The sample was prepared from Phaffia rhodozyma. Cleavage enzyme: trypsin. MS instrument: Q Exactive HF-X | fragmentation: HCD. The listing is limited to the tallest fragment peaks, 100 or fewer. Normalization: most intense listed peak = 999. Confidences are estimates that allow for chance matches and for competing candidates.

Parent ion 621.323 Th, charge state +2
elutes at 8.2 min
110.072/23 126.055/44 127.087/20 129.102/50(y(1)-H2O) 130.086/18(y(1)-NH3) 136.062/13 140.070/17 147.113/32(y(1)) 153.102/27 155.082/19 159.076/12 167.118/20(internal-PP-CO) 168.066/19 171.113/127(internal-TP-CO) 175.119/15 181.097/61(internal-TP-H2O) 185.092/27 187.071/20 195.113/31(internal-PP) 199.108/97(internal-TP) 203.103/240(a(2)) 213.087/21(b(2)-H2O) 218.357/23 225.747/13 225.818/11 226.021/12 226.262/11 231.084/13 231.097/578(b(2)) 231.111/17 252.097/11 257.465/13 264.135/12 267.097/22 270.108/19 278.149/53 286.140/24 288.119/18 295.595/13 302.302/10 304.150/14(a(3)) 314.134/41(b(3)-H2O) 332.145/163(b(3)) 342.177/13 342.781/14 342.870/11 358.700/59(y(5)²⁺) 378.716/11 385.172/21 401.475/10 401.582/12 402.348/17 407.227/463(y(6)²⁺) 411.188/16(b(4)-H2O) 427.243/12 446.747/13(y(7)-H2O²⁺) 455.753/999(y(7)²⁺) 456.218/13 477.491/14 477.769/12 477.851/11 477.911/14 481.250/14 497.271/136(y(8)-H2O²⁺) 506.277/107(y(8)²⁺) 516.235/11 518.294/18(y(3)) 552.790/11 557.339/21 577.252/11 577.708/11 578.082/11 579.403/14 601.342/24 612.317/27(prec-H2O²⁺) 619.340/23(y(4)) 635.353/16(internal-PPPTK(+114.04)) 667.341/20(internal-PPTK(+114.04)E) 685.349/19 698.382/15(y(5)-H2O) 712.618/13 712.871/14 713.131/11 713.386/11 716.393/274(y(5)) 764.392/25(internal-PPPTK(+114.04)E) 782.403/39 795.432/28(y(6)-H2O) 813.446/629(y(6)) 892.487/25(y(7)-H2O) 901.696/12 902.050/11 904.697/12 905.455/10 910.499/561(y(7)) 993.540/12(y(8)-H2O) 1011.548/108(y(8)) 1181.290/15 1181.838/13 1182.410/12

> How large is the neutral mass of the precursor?
1240.631 Da, the result of (m/z minus 1.00728) times 2.

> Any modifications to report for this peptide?
Yes, the peptide carries a diglycine remnant of ubiquitin on K8.

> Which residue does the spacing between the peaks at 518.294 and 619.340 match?
Peak-to-peak difference 101.046; matches threonine (T), residue mass 101.048.

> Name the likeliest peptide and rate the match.
TETPPPTK(+114.04)EK (prob. 99%)

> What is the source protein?
Heat shock protein (A0A0F7SR66), residues 762 to 771.

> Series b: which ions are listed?
b2 and b3.

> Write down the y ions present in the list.
y1, y3, y4, y5, y6, y7 and y8.

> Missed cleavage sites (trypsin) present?
No missed cleavages.